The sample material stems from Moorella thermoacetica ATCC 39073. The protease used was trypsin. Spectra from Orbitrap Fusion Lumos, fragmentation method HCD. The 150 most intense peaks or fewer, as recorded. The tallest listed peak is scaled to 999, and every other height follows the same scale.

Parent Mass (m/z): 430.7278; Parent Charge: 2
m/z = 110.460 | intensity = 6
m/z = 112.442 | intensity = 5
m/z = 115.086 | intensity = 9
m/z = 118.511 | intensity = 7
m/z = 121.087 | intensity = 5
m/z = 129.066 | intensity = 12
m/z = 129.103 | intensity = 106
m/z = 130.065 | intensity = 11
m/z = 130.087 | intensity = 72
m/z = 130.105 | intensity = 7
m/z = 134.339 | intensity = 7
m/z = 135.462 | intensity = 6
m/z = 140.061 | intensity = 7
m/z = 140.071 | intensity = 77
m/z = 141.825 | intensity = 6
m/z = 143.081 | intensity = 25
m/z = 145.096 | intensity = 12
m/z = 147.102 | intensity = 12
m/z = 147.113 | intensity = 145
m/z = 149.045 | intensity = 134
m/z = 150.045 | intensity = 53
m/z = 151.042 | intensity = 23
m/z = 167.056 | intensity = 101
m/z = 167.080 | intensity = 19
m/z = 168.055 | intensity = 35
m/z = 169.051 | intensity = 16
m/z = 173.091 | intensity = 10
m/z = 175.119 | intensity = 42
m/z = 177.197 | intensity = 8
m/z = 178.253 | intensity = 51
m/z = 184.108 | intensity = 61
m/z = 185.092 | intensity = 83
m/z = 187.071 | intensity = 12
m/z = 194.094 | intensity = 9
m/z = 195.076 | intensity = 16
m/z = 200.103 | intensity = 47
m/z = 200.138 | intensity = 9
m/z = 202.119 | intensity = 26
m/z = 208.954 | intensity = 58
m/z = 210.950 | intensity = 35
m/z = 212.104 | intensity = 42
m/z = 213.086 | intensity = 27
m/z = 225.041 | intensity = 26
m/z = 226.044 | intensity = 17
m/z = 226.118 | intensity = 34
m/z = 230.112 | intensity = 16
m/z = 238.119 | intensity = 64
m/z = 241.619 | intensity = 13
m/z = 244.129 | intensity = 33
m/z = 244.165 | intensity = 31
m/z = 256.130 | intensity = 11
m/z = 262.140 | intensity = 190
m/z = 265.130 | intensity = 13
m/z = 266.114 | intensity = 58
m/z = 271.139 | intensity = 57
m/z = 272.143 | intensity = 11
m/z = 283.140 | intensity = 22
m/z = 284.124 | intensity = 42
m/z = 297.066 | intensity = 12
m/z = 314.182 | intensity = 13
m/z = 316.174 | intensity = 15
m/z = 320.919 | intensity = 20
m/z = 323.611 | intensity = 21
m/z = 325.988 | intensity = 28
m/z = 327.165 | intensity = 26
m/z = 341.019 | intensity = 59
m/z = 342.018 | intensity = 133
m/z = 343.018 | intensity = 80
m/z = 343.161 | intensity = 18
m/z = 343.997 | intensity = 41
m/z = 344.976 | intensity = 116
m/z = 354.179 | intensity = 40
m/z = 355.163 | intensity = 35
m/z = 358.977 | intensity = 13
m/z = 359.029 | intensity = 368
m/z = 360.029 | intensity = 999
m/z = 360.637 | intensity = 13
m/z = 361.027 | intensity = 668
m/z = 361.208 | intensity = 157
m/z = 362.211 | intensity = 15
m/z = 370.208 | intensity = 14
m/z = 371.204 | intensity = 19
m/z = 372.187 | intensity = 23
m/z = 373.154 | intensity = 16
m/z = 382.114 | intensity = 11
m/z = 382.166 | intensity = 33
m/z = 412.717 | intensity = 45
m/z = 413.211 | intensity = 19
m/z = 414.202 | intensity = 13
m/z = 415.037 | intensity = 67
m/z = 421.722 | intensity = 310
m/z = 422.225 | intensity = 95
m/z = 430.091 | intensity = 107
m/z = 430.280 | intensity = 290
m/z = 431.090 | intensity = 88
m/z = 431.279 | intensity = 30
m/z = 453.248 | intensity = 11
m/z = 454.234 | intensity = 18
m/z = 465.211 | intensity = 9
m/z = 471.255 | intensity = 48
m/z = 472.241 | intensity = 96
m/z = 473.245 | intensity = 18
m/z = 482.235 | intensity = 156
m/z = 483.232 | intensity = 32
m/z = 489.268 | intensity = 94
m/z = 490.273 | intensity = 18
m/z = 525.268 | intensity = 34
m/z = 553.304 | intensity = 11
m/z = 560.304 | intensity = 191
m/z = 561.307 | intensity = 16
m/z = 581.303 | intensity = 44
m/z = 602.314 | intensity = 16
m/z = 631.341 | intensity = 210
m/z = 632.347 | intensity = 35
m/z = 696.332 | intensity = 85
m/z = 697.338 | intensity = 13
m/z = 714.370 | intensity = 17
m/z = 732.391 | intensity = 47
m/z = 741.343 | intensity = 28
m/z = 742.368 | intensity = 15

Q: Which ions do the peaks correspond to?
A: 147.113 [y1 +K], 262.140 [y2 +D], 361.208 [y3 +V], 489.268 [y4 +Q], 560.304 [y5 +A], 631.341 [y6 +A], 316.174 [y6++], 732.391 [y7 +T], 230.112 [b2 +QT], 372.187 [b4 +AA], 129.103 [y1-H2O], 130.087 [y1-NH3], 244.129 [y2-H2O], 471.255 [y4-H2O], 472.241 [y4-NH3], 212.104 [b2-H2O], 213.086 [b2-NH3], 283.140 [b3-H2O], 284.124 [b3-NH3], 354.179 [b4-H2O], 355.163 [b4-NH3], 482.235 [b5-H2O], 581.303 [b6-H2O], 696.332 [b7-H2O], 202.119 [a2], 421.722 [parent-H2O++], 271.139 [internal AAQ], 343.161 [internal QVD], 370.208 [internal AAQV], 414.202 [internal AQVD], 130.105 [y1-H2O 13C], 272.143 [internal AAQ 13C], 362.211 [y3 13C], 422.225 [parent-H2O++ 13C], 473.245 [y4-NH3 13C], 490.273 [y4 13C], 561.307 [y5 13C], 632.347 [y6 13C], 697.338 [b7-H2O 13C]

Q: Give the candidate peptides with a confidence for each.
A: QTAAQVDK
Confidence: 0.99

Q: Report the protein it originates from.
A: Methyl-accepting chemotaxis sensory transducer (Moth_2029, Q2RGW4), residues 307 to 314 (other genes whose proteins hold it: 2).

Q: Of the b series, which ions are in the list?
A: b2 and b4.

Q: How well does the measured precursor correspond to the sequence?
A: Calc. m/z 430.7272, error +1.3 ppm.